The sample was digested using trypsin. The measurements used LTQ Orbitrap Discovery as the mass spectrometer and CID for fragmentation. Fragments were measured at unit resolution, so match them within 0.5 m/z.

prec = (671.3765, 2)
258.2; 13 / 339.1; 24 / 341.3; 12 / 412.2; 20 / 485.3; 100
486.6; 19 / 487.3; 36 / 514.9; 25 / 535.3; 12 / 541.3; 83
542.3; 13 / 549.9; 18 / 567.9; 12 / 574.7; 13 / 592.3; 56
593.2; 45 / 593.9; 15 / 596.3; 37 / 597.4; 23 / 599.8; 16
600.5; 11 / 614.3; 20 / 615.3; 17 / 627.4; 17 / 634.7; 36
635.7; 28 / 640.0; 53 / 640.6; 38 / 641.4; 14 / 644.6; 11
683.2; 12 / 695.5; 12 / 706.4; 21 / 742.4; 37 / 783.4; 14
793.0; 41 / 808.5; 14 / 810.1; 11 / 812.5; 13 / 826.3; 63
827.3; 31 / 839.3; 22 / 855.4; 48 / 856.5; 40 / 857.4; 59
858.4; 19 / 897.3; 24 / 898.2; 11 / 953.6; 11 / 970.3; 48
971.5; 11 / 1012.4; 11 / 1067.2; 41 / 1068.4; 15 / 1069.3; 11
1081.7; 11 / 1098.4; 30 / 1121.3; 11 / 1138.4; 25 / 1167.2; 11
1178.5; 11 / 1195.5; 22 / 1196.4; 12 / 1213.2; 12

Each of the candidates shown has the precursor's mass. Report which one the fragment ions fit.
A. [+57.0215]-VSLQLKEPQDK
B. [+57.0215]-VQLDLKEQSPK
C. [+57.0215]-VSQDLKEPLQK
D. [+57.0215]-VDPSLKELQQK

C, which is [+57.0215]-VSQDLKEPLQK. For the b and y ions, the match counts are 9 for A, 4 for B, 13 for C and 6 for D.

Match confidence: 0.90
Fragment ions: 485.3 [y(4)+], 857.4 [b(7)+], 970.3 [y(8)+], 855.4 [y(7)+], 742.4 [y(6)+], 487.3 [b(4)+], 1098.4 [y(9)+], 1195.5 [b(10)+], 839.3 [b(7)-H2O+], 614.3 [y(5)+], 858.4 [b(7)+ 13C], 549.9 [y(9)++], 1196.4 [b(10)+ 13C], 1178.5 [b(10)-NH3+], 971.5 [y(8)+ 13C]